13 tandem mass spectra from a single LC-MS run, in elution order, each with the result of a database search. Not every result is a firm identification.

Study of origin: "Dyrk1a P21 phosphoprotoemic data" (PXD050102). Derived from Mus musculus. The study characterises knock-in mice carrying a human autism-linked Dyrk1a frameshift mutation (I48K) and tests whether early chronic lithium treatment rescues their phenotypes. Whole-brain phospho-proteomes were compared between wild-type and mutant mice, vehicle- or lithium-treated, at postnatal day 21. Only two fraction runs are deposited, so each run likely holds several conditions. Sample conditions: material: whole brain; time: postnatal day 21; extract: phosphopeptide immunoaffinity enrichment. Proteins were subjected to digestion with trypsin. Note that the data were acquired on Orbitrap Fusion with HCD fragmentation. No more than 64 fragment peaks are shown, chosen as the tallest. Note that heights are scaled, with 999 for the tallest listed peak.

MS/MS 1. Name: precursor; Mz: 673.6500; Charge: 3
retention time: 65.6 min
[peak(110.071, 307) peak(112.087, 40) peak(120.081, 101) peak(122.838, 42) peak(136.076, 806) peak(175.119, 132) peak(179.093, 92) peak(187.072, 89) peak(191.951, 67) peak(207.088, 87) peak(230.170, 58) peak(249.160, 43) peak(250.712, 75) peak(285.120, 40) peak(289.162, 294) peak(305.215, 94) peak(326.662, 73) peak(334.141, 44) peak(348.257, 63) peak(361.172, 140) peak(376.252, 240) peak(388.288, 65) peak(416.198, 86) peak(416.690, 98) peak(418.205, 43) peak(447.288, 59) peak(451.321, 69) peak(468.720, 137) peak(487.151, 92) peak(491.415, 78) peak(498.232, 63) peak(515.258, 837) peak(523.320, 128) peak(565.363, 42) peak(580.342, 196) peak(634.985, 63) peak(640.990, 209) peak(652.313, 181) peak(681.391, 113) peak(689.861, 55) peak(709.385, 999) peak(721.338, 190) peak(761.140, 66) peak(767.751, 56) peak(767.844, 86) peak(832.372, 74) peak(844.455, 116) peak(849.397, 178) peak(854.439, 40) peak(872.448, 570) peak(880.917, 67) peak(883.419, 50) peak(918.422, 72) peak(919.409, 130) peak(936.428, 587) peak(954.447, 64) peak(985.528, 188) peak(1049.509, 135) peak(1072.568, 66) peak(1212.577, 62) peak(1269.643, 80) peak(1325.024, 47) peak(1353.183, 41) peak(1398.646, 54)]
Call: (tmtpro)-AFGEYLSQS(ph)HPENR, probability 99%
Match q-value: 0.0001
Observed mass: 2017.928 Da
Fragment annotation:
110.071 Imm-H
112.087 Imm-R-NH3
120.081 Imm-F
136.076 Imm-Y
175.119 y1
187.072 internal GE
289.162 y2
305.215 tag ion
326.662 y5++
334.141 internal FGE
348.257 a1
361.172 y6-H3PO4++
376.252 b1
418.205 y3
468.720 y8-H3PO4++
498.232 y4-NH3
515.258 y4
523.320 b2
580.342 b3
640.990 parent-H3PO4+++
652.313 y5
681.391 a4
709.385 b4
721.338 y6-H3PO4
844.455 a5
849.397 y7-H3PO4
854.439 b5-H2O
872.448 b5
936.428 y8-H3PO4
985.528 b6
1049.509 y9-H3PO4
1072.568 b7
1212.577 y10-H3PO4
1269.643 b9-H3PO4
1398.646 y12-H3PO4

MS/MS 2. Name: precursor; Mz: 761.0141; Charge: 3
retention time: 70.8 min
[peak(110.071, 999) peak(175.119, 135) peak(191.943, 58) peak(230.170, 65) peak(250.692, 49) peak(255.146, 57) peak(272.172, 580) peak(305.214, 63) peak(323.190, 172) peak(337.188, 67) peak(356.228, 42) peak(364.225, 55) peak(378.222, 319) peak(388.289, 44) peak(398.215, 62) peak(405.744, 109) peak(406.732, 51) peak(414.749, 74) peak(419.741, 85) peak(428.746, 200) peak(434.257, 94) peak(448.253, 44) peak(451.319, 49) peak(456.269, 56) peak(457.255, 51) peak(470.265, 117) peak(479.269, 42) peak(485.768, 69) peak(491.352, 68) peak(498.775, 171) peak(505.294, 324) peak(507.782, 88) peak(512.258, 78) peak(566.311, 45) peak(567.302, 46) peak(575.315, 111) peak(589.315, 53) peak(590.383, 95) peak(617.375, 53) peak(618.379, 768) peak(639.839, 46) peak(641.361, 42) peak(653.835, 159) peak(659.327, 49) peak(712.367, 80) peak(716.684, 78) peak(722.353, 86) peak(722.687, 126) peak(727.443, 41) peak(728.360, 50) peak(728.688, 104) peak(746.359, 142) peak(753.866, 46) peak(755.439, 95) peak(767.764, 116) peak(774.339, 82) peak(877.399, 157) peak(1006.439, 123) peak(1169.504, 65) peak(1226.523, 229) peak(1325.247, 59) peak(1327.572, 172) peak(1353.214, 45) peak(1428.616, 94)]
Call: (tmtpro)-EALHTTGYEMSFNGS(ph)PR, probability 99%
Observed mass: 2280.020 Da
Fragment annotation:
110.071 Imm-H
175.119 y1
255.146 y2-NH3
272.172 y2
305.214 tag ion
378.222 b4++
398.215 y4-H3PO4
419.741 b5-H2O++
428.746 b5++
434.257 b1
470.265 b6-H2O++
479.269 b6++
498.775 b7-H2O++
505.294 b2
507.782 b7++
512.258 y5-H3PO4
589.315 b8++
590.383 a3
618.379 b3
653.835 b9++
659.327 y6-H3PO4
727.443 a4
728.360 parent-H3PO4+++
728.688 parent-H3PO4+++ iso1
746.359 y7-H3PO4
753.866 b11-H2O++
755.439 b4
877.399 y8-H3PO4
1006.439 y9-H3PO4
1169.504 y10-H3PO4
1226.523 y11-H3PO4
1327.572 y12-H3PO4
1428.616 y13-H3PO4

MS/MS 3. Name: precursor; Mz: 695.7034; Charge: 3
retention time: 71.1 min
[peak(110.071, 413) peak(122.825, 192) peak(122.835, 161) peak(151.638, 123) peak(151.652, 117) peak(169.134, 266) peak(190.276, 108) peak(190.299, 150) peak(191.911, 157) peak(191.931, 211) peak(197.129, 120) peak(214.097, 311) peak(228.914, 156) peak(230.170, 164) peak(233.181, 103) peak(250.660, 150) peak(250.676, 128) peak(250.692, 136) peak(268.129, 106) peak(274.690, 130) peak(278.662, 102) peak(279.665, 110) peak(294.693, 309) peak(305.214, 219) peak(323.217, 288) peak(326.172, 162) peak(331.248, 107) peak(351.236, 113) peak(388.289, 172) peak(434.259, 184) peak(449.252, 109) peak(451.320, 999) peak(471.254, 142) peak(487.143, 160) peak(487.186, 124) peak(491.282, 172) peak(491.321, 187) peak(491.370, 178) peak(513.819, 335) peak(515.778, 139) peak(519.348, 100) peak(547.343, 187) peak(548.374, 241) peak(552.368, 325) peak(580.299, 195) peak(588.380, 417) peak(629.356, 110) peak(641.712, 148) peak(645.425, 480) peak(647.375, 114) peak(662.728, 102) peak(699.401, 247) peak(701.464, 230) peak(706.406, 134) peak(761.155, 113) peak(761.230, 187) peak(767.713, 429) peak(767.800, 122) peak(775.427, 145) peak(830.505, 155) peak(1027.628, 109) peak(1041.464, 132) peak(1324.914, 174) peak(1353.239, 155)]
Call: (tmtpro)-EIM(ox)S(ph)PTPVELHK(tmtpro), probability 90%; (tmtpro)-EIM(ox)SPT(ph)PVELHK(tmtpro), probability 5%
The doubt is over which residue is modified.
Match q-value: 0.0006
Observed mass: 2084.088 Da
Fragment annotation under the best match:
110.071 Imm-H
294.693 y2++
305.214 tag ion
326.172 internal PVE
351.236 y3++
434.259 b1
451.320 y1
513.819 y6++
519.348 a2
547.343 b2
588.380 y2
647.375 y9-H3PO4++
701.464 y3
830.505 y4
1041.464 b6-H2O

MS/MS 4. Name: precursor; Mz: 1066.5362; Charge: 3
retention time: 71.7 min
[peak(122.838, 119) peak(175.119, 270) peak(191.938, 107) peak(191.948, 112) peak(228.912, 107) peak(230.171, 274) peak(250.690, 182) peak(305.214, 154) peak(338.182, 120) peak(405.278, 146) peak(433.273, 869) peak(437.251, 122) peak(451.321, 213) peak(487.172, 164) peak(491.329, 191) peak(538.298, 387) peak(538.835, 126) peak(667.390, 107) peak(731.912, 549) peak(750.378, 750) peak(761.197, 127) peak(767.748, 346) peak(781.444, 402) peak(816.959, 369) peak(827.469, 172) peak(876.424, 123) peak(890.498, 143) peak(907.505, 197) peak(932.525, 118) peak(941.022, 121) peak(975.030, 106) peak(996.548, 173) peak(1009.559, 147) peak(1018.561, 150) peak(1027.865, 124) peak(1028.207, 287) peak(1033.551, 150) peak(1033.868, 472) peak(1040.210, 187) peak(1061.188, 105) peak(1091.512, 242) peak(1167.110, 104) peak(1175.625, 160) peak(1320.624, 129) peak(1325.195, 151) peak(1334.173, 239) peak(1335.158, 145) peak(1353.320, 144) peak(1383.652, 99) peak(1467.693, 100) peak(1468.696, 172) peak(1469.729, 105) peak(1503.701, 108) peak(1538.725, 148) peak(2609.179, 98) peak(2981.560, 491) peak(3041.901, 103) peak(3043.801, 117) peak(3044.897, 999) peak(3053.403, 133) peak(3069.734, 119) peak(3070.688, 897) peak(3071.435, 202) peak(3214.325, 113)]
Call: (tmtpro)-QPNK(tmtpro)QEEVAFTQGSAGS(ph)PDTVYR, probability 98%
Observed mass: 3196.587 Da
Fragment annotation:
175.119 y1
305.214 tag ion
338.182 y2
405.278 a1
433.273 b1
437.251 y3
538.298 y4
538.835 b4++
667.390 b6++
731.912 b7++
750.378 y6
781.444 b8++
816.959 b9++
876.424 y8-H3PO4
890.498 b10++
941.022 b11++
1033.868 parent-H3PO4+++
1091.512 y11-H3PO4
1175.625 b17-H3PO4++
1320.624 y13-H3PO4
1334.173 y22-H3PO4++
1467.693 y14-H3PO4
1468.696 y14-H3PO4 iso1
1538.725 y15-H3PO4

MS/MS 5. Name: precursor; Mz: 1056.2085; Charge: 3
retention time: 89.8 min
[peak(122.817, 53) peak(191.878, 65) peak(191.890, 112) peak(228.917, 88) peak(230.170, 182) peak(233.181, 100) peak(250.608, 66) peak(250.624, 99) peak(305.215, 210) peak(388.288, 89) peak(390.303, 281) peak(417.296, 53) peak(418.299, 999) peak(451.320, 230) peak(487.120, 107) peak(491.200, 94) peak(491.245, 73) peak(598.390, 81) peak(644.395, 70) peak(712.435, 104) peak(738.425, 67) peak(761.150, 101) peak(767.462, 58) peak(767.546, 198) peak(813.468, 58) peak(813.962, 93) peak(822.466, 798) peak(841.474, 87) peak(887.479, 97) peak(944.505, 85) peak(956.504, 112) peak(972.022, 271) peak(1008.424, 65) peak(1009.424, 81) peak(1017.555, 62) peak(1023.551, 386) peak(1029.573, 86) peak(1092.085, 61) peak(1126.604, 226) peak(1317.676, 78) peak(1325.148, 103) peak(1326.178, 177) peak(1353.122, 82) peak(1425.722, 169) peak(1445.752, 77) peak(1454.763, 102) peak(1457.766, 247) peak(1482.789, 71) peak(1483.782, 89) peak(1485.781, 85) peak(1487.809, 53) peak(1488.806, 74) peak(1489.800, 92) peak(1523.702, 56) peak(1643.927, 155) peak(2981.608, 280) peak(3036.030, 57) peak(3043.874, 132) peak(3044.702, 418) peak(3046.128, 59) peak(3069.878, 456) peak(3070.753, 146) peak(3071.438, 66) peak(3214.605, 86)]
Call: (tmtpro)-LPENEGIS(ph)PSDPASK(tmtpro)DENFK(tmtpro), probability 99%
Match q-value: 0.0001
Observed mass: 3165.604 Da
Fragment annotation:
305.215 tag ion
390.303 a1
418.299 b1
451.320 y1
598.390 y2
644.395 b3
712.435 y3
738.425 y7++
813.468 y9-H2O++
813.962 y9-NH3++
822.466 y9++
841.474 y4
887.479 b5
944.505 b6
956.504 y5
972.022 y12++
1023.551 parent-H3PO4+++
1126.604 b8-H3PO4
1326.178 y19-H3PO4++
1425.722 b11-H3PO4
1523.702 b11
1643.927 y9

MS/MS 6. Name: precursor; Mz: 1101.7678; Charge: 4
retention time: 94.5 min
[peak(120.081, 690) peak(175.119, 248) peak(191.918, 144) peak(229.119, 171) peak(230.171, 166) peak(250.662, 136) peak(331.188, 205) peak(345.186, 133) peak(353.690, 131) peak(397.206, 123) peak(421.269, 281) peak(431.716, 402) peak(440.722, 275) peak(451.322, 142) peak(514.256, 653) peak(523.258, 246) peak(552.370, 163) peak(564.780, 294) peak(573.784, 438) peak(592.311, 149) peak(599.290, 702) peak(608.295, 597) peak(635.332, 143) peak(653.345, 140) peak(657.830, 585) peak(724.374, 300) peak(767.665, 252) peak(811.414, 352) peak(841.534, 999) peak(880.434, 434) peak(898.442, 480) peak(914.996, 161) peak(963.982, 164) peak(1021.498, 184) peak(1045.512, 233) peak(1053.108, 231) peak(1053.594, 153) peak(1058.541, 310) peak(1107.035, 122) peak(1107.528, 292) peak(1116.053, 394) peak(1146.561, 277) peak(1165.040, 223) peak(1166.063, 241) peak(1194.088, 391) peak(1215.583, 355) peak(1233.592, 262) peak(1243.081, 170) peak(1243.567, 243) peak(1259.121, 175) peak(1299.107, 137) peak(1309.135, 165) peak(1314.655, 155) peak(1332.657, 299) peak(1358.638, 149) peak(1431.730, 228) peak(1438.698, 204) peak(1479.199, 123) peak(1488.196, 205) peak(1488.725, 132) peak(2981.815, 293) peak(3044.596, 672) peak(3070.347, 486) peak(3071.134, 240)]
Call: (tmtpro)-SSSSASSFTSVVEETEGVDGDDTGLESVSSSGT(ph)PHK(tmtpro)R, probability 25%; (tmtpro)-SSSSASSFTSVVEETEGVDGDDTGLES(ph)VSSSGTPHK(tmtpro)R, probability 20%; (tmtpro)-SSSSASSFTSVVEETEGVDGDDTGLESVS(ph)SSGTPHK(tmtpro)R, probability 15%; (tmtpro)-SSSSASSFTSVVEETEGVDGDDTGLESVSS(ph)SGTPHK(tmtpro)R, probability 15%
The doubt is over which residue is modified.
Observed mass: 4403.042 Da
Fragment annotation under the best match:
120.081 Imm-F
175.119 y1
229.119 internal VE
421.269 y4++
635.332 b4-H2O
653.345 b4
724.374 b5
811.414 b6
841.534 y4
880.434 b7-H2O
898.442 b7
914.996 y15-H3PO4++
963.982 y15++
1021.498 y16++
1045.512 b8
1058.541 y18-H3PO4++
1107.528 y18++
1116.053 y19-H3PO4++
1146.561 b9
1165.040 y19++
1194.088 y21-H3PO4++
1215.583 b10-H2O
1233.592 b10
1243.081 y21++
1309.135 y23-H3PO4++
1314.655 b11-H2O
1332.657 b11
1431.730 b12

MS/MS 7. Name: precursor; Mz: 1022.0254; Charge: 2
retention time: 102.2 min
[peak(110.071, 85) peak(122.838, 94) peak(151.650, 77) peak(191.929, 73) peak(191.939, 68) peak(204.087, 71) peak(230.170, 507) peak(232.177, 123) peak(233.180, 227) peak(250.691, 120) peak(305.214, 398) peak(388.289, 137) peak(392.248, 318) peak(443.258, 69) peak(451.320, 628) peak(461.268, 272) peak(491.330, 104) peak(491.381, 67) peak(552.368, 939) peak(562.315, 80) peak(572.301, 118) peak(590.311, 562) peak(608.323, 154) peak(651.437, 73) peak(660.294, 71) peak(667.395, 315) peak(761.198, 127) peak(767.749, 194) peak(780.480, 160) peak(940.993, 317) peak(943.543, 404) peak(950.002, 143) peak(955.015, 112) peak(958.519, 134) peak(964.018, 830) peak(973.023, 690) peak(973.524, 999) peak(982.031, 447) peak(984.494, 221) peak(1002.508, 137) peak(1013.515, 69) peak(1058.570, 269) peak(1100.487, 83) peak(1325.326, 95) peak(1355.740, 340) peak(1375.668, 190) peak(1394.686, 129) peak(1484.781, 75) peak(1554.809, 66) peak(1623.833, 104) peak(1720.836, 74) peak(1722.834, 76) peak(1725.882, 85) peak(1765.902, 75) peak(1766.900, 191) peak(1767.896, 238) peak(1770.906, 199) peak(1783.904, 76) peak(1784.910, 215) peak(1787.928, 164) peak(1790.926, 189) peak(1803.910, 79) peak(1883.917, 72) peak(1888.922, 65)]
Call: (tmtpro)-SS(ph)EPSIDYLDTK(tmtpro), probability 85%
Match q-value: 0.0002
Observed mass: 2042.036 Da
Fragment annotation:
305.214 tag ion
392.248 b1
451.320 y1
461.268 b2-H3PO4
552.368 y2
590.311 b3-H3PO4
660.294 a3
667.395 y3
780.480 y4
943.543 y5
973.023 parent-H3PO4++
973.524 parent-H3PO4++ iso1
1002.508 b7-H3PO4
1058.570 y6
1100.487 b7
1355.740 y9
1484.781 y10

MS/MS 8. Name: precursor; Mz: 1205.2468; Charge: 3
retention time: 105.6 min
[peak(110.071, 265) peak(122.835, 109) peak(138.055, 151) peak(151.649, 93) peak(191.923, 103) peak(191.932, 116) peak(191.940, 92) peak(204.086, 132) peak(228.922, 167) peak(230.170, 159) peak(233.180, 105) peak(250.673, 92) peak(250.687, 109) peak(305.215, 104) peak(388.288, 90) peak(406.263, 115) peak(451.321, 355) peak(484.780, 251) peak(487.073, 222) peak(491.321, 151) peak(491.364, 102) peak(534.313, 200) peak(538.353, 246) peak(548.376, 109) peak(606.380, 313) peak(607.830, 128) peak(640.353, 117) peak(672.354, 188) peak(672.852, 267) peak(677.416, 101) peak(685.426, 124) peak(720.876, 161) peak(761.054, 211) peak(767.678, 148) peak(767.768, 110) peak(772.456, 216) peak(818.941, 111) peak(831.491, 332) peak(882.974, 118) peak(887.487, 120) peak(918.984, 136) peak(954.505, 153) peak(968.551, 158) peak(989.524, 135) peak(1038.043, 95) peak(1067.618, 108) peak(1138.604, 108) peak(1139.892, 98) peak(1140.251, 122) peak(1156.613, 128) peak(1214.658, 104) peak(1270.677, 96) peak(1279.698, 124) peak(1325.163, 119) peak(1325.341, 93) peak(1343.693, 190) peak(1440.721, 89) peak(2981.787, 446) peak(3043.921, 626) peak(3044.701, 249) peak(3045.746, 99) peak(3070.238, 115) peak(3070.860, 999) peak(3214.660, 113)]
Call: (tmtpro)-TSLPQHVM(ox)EPPVGAAAAGTS(ph)GSS(ph)LDSFSK(tmtpro), probability 35%; (tmtpro)-TSLPQHVM(ox)EPPVGAAAAGTS(ph)GS(ph)SLDSFSK(tmtpro), probability 20%; (tmtpro)-TSLPQHVM(ox)EPPVGAAAAGT(ph)SGSS(ph)LDSFSK(tmtpro), probability 15%; (tmtpro)-TSLPQHVM(ox)EPPVGAAAAGT(ph)SGS(ph)SLDSFSK(tmtpro), probability 10%
The doubt is over which residue is modified.
Observed mass: 3612.719 Da
Fragment annotation under the best match:
110.071 Imm-H
305.215 tag ion
406.263 b1
451.321 y1
484.780 b6++
534.313 b7++
538.353 y2
606.380 b3
607.830 b8++
672.354 b9++
672.852 b9++ iso1
685.426 y3
720.876 b10++
772.456 y4
818.941 b12++
831.491 b5
882.974 b14++
887.487 y5
968.551 b6
989.524 b17++
1067.618 b7
1156.613 y8-H3PO4
1214.658 b8
1279.698 b9-CH4SO
1343.693 b9

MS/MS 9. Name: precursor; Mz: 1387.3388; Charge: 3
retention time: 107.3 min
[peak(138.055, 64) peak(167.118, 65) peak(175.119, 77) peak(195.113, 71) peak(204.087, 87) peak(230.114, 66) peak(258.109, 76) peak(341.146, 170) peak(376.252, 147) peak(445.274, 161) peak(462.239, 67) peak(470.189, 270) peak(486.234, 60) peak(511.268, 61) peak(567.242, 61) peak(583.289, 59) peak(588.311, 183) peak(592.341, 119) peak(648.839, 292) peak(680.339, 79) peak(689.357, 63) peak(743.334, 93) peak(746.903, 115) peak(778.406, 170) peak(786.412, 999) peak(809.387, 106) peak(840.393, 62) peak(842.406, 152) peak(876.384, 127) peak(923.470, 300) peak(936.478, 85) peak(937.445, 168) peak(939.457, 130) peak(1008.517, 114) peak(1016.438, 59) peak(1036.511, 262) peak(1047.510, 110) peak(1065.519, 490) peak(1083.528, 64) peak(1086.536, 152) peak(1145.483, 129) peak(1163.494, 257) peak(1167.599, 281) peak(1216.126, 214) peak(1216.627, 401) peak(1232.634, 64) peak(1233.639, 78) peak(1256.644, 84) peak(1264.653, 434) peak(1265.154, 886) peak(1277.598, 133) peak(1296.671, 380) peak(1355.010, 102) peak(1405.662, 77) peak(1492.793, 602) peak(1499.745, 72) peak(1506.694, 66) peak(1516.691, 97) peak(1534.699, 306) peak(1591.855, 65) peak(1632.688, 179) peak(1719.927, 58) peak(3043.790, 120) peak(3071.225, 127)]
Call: (tmtpro)-AS(ph)FGEGTEPDQEPPPPYQEQVPVPIYHPTPSQTR, probability 90%
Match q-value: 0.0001
Observed mass: 4158.995 Da
Fragment annotation:
167.118 internal PP-CO
175.119 y1
195.113 internal PP
230.114 internal QT
258.109 internal QE
341.146 internal PDQ
376.252 b1
445.274 b2-H3PO4
462.239 y8++
470.189 internal EPDQ
486.234 internal PPYQ
511.268 internal PIYH
567.242 internal PDQEP
583.289 internal PPPYQ
588.311 y5
592.341 b3-H3PO4
648.839 y11++
680.339 internal PPPPYQ
689.357 y6
743.334 internal PPYQEQ
746.903 y13++
778.406 b5-H3PO4
786.412 y7
876.384 b5
923.470 y8
936.478 b7-H3PO4
1016.438 b7-H2O
1065.519 b8-H3PO4
1086.536 y9
1145.483 b8-H2O
1163.494 b8
1167.599 y20++
1216.126 y21++
1216.627 y21++ iso1
1264.653 y22++
1265.154 y22++ iso1
1277.598 b10-H3PO4
1296.671 y11
1405.662 b11-H3PO4
1492.793 y13
1534.699 b12-H3PO4
1591.855 y14
1632.688 b12
1719.927 y15

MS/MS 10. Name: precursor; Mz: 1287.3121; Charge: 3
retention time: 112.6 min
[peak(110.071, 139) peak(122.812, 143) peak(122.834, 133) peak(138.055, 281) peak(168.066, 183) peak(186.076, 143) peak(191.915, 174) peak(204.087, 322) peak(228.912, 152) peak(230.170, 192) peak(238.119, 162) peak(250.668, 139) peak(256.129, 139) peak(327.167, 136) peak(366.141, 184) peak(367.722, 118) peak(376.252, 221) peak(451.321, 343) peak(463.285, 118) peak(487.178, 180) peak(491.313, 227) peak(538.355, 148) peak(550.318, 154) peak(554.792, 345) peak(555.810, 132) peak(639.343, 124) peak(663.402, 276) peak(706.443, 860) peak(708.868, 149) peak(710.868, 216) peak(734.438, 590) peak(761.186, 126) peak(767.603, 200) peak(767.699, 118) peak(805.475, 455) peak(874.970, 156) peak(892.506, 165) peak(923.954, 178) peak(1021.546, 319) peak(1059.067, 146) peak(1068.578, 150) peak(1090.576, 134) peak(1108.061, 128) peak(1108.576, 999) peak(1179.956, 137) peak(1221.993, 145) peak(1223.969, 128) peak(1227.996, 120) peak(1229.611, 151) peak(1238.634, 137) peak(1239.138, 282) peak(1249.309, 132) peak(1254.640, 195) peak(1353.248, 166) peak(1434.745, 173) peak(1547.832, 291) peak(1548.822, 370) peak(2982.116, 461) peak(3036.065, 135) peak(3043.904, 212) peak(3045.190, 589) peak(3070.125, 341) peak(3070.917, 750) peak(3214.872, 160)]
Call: (tmtpro)-ASSLAASESPASALPTGIPEAEPRS(ph)PQS(ph)PASK(tmtpro), probability 99%
Observed mass: 3858.914 Da
Fragment annotation:
238.119 internal SPA-H2O
256.129 internal SPA
327.167 internal PASA
376.252 b1
451.321 y1
463.285 b2
538.355 y2
550.318 b3
663.402 b4
706.443 y4
710.868 y10-H3PO4++
734.438 b5
805.475 b6
892.506 b7
923.954 y14-H3PO4++
1021.546 b8
1090.576 b9-H2O
1108.061 y18-H3PO4++
1108.576 b9
1254.640 parent-H3PO4+++
1434.745 b13
1547.832 b14

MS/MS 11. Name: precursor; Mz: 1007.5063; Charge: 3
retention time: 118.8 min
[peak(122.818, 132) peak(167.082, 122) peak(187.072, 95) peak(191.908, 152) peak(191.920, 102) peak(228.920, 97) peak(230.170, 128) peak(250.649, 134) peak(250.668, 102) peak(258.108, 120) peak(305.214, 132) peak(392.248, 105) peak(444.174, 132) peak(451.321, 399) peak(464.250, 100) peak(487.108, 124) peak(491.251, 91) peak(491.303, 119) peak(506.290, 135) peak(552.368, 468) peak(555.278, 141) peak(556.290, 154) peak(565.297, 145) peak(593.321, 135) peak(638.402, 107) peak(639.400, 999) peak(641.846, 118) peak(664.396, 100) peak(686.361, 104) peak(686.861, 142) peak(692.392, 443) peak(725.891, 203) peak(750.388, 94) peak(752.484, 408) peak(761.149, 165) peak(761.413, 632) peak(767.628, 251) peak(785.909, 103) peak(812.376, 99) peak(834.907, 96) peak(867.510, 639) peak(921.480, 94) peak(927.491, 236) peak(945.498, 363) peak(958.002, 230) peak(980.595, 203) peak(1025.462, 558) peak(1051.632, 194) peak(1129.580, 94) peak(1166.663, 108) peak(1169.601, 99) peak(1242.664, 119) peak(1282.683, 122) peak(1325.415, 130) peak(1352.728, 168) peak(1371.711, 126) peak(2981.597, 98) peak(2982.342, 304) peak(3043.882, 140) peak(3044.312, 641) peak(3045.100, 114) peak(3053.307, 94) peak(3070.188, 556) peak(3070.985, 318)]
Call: (tmtpro)-SNSVS(ph)PSPSLEQADADALDISTK(tmtpro), probability 95%
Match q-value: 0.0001
Observed mass: 3019.497 Da
Fragment annotation:
187.072 internal AD
258.108 internal EQ
305.214 tag ion
392.248 b1
444.174 internal EQAD
451.321 y1
506.290 b2
552.368 y2
555.278 internal PSLEQ
593.321 b3
639.400 y3
664.396 a4
692.392 b4
752.484 y4
761.413 b5-H3PO4
867.510 y5
945.498 b7-H3PO4
980.595 y6
1025.462 b7-H2O
1051.632 y7
1129.580 b9-H3PO4
1166.663 y8
1242.664 b10-H3PO4
1352.728 y10
1371.711 b11-H3PO4

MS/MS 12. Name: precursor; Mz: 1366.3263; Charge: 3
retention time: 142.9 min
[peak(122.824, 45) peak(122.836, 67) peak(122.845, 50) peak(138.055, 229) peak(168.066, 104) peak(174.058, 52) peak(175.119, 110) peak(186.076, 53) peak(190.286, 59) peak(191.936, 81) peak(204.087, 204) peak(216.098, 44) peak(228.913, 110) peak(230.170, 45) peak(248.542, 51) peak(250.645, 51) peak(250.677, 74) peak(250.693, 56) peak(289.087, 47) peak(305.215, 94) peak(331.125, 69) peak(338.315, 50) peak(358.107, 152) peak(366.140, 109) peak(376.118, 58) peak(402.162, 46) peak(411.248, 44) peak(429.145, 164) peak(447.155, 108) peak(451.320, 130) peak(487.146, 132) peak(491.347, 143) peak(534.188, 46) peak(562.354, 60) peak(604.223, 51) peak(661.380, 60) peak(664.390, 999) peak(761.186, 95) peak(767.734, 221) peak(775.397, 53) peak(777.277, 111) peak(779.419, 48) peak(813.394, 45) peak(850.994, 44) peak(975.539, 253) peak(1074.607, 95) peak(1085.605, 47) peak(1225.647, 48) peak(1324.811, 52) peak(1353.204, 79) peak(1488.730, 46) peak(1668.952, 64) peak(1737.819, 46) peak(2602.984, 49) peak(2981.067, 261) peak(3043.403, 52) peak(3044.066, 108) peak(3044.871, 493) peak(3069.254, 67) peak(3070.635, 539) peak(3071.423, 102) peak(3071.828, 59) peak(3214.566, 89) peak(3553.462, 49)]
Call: (ac)-MDSASQDINLNS(ph)PNK(tmtpro)GVLSDFM(ox)TDVPVDPGVVHR, probability 50%; (ac)-MDSASQDINLNSPNK(tmtpro)GVLS(ph)DFM(ox)TDVPVDPGVVHR, probability 25%; (ac)-MDSASQDINLNSPNK(tmtpro)GVLSDFM(ox)T(ph)DVPVDPGVVHR, probability 15%
The doubt is over which residue is modified.
Observed mass: 4095.957 Da
Fragment annotation under the best match:
174.058 b1
175.119 y1
289.087 b2
305.215 tag ion
331.125 internal SQD
358.107 b3-H2O
376.118 b3
402.162 internal ASQD
411.248 y3
429.145 b4-H2O
447.155 b4
534.188 b5
664.390 y6
777.277 b7
779.419 y7
975.539 y9
1074.607 y10

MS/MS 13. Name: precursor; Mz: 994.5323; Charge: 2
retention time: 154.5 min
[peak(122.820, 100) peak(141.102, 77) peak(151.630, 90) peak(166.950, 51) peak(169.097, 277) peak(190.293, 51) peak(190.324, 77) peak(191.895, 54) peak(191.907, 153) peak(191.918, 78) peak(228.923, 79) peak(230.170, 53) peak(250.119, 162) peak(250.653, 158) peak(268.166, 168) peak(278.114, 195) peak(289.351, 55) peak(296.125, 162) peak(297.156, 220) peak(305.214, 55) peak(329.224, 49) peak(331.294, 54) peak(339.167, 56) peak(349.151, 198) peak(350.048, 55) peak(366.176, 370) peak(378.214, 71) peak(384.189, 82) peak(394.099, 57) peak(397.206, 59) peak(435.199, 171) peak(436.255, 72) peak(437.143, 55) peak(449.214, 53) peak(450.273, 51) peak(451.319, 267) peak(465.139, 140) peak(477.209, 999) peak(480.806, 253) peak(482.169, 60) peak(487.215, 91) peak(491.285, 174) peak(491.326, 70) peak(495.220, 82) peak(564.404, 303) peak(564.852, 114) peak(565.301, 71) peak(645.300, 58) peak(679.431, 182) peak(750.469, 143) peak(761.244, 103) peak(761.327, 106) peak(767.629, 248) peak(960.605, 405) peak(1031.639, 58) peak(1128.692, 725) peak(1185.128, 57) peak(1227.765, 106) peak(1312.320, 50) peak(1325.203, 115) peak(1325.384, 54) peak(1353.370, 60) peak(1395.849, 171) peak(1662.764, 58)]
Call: (ac)-SS(ph)PAQPAVPAPLADLK(tmtpro), probability 95%; (ac)-S(ph)SPAQPAVPAPLADLK(tmtpro), probability 5%
The doubt is over which residue is modified.
Observed mass: 1987.050 Da
Fragment annotation under the best match:
268.166 internal PAV
296.125 b3-H3PO4
297.156 internal PAQ
305.214 tag ion
394.099 b3
397.206 internal PLAD
436.255 internal PAVPA
437.143 a4
450.273 internal PAPLA
451.319 y1
465.139 b4
495.220 b5-H3PO4
564.404 y2
564.852 y8++
565.301 internal PAPLAD
679.431 y3
750.469 y4
960.605 y6
1031.639 y7
1128.692 y8
1227.765 y9
1395.849 y11